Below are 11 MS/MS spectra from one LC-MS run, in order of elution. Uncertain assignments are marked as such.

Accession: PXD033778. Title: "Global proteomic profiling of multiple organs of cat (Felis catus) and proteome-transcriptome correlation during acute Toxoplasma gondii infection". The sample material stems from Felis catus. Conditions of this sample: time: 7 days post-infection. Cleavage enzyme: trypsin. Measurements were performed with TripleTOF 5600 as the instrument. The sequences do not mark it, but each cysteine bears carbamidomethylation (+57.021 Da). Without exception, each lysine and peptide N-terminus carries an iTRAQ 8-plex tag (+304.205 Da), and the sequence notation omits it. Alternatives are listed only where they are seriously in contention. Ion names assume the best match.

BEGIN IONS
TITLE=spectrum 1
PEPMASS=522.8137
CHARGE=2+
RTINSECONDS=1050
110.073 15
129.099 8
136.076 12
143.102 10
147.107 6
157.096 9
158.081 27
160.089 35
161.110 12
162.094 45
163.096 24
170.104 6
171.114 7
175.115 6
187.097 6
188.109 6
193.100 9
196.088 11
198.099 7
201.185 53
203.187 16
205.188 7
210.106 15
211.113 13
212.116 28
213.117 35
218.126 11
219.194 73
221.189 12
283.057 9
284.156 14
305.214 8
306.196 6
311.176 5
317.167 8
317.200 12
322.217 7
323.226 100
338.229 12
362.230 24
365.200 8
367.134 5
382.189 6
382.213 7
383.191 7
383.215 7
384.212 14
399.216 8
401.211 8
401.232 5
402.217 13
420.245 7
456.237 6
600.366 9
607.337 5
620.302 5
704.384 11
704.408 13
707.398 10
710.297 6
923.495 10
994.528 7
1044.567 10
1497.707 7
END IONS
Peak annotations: none made
Plausible peptides: unknown

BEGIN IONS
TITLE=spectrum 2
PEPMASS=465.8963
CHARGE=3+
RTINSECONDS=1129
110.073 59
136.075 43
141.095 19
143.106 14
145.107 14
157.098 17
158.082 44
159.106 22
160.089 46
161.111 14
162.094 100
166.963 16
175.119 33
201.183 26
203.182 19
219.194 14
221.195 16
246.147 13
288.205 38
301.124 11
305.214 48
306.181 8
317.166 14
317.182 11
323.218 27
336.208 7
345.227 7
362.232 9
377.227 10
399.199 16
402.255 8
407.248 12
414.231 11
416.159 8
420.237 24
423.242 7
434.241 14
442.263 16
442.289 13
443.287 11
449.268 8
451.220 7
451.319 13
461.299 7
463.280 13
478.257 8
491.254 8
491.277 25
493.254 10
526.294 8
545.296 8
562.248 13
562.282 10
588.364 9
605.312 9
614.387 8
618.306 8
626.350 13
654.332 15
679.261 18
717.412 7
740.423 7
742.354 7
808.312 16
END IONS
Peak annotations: none made
Plausible peptides: no reliable match

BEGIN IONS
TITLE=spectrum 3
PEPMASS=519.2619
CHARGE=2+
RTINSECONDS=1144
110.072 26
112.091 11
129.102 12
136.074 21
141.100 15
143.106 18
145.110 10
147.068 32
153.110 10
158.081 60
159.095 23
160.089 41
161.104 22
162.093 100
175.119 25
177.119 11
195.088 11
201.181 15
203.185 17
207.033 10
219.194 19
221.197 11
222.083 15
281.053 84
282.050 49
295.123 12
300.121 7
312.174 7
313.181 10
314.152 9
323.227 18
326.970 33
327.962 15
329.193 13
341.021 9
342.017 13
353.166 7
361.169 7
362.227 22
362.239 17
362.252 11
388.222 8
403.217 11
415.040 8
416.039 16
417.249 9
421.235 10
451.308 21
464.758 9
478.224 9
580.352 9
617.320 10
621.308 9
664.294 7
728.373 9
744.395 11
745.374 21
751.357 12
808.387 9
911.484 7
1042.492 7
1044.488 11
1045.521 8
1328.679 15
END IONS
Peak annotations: none made
Plausible peptides: none found

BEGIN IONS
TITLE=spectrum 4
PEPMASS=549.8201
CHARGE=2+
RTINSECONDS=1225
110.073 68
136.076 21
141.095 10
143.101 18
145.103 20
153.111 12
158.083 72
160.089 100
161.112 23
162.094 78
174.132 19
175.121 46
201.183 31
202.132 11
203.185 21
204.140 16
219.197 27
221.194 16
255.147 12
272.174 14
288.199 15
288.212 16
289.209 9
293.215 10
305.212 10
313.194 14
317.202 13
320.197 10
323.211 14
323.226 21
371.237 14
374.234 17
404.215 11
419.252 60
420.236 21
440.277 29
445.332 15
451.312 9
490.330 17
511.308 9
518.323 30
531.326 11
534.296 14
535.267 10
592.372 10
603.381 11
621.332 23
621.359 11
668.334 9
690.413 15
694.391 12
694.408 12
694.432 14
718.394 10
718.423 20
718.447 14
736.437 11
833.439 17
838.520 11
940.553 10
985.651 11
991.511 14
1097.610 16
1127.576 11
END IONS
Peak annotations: none made
Plausible peptides: not identified

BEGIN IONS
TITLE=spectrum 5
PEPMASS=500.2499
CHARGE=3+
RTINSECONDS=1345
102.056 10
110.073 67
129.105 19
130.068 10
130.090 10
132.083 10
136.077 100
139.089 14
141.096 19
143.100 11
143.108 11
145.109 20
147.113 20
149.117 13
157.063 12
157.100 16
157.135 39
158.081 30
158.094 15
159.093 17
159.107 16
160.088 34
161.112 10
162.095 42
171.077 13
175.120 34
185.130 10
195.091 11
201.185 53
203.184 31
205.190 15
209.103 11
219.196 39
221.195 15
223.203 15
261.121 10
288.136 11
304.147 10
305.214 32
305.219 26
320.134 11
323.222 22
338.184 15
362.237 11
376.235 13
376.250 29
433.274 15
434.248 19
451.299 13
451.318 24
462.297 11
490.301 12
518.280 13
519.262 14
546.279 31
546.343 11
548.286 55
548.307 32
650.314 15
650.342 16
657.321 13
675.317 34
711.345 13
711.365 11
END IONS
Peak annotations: 136.08 -> imm(Y); 110.07 -> imm(H); 175.12 -> y1; 675.32 -> y5; 305.21 -> whole tag; 548.31 -> b3; 546.28 -> y4; 376.25 -> b1; 338.18 -> y2; 158.09 -> y1-NH3; 433.27 -> b2; 657.32 -> y5-H2O; 711.37 -> b4; 102.06 -> imm(E)
Plausible peptides:
- AGDYLEAHYR, 80%

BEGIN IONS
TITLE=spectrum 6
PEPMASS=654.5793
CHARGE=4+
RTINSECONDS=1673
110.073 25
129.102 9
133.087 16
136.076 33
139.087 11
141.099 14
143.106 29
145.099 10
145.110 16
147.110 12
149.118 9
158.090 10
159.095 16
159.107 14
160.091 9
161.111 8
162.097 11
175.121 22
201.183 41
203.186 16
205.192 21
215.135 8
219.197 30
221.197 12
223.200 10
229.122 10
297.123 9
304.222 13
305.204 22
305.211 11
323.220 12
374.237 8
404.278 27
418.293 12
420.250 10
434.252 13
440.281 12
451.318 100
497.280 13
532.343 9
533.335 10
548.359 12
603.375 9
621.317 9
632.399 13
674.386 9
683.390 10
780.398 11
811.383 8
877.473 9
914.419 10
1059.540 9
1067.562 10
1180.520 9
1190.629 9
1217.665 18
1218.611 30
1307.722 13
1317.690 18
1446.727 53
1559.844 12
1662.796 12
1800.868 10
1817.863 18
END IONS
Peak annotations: none made
Plausible peptides: not identified

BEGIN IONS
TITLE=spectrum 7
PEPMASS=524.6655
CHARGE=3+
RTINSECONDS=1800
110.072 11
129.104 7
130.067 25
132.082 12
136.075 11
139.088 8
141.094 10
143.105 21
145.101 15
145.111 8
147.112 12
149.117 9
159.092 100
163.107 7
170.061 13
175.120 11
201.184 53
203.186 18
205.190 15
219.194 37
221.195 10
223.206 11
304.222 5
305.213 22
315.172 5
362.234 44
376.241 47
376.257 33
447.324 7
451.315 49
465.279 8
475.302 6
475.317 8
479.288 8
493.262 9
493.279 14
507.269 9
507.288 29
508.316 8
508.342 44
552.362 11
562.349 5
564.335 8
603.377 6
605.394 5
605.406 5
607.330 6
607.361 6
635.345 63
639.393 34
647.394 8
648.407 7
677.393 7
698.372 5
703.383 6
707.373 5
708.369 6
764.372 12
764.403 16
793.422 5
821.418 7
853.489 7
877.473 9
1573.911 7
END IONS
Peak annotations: none made
Plausible peptides: unassigned

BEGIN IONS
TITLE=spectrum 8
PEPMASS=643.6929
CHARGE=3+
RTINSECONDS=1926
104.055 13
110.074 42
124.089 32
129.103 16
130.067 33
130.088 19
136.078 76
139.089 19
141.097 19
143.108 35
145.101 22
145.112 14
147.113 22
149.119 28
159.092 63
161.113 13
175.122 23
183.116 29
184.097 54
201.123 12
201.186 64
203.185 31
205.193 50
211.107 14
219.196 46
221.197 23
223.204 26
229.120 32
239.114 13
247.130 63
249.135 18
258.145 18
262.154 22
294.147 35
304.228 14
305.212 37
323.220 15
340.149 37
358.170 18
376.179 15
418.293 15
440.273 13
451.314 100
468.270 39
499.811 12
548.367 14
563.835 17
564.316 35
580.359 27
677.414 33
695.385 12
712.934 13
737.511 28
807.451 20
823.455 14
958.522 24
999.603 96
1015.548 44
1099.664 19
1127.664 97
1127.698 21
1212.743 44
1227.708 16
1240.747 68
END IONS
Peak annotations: none made
Plausible peptides: no reliable match

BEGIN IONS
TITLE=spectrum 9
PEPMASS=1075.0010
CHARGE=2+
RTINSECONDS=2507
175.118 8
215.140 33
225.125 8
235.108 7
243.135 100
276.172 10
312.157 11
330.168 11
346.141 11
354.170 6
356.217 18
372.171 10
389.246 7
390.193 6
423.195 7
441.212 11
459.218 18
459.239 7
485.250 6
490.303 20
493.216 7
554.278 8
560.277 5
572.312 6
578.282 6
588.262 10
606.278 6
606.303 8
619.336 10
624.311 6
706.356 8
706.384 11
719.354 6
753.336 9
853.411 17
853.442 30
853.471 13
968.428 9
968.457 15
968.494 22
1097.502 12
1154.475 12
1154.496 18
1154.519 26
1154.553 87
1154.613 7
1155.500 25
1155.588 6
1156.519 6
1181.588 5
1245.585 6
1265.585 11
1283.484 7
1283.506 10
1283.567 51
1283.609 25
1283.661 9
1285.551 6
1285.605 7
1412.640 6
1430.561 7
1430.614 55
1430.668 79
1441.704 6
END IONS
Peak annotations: none made
Plausible peptides: not identified

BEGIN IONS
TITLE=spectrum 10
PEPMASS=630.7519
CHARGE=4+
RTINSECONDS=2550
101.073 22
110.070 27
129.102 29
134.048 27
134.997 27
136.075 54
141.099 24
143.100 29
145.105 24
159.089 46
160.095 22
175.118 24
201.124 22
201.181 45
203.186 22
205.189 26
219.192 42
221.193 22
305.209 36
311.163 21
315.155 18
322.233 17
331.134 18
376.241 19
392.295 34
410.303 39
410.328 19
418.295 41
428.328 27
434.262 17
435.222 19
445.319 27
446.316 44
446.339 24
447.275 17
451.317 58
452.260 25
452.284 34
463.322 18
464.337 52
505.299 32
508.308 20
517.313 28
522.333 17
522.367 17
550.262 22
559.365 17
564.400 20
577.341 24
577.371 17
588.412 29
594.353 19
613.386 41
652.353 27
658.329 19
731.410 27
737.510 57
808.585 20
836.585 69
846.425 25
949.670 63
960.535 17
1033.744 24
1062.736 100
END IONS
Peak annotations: none made
Plausible peptides: no peptide assigned

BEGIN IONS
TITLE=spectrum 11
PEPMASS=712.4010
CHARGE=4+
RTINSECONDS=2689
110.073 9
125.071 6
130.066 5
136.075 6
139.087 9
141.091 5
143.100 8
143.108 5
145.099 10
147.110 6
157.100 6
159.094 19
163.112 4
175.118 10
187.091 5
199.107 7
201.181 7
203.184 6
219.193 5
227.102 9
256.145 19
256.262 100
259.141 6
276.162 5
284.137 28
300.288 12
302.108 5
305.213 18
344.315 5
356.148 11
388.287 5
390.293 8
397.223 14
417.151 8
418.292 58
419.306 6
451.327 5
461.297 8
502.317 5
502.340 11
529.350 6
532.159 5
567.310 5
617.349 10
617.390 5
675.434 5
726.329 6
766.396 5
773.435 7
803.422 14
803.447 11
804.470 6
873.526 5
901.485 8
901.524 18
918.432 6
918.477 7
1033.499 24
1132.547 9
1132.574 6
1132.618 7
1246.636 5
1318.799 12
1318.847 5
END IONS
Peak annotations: 418.29 -> b1; 1033.50 -> y8; 159.09 -> imm(W); 305.21 -> whole tag; 397.22 -> int(PWL); 1318.80 -> b6; 356.15 -> int(PEE); 502.34 -> y4; 803.45 -> y6; 175.12 -> y1; 918.48 -> y7; 773.44 -> b4; 1132.57 -> y9; 259.14 -> y2-NH3; 675.43 -> int(ELK); 276.16 -> y2
Plausible peptides:
- IPEELKPWLVDDWDLITR, 98%